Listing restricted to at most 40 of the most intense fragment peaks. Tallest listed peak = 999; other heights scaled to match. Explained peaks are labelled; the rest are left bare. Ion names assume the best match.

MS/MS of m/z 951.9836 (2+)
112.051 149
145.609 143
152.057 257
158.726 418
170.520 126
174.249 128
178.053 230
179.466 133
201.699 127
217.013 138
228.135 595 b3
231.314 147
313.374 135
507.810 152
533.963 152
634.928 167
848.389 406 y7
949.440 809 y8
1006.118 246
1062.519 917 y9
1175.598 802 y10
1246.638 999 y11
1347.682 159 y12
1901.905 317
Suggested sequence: GAVVDNTALLTC(cam)LNEGQK
Reliability: very likely
Modified residues: carbamidomethylation on C12
Formula: C79H135N23O29S
Calculated monoisotopic mass: 1901.9517 Da
Precursor error: +0.5 ppm
Bonds covered: 7 of 17
Order not fixed by the main ion series: G1-V3, V4-N6, C12-K18

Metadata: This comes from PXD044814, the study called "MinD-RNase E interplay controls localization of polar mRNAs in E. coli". Origin (species): Escherichia coli. Proteins were digested with trypsin. Acquired on Q Exactive Plus. The peak lists were processed by MaxQuant, which moves fragments of known charge to their 1+ m/z.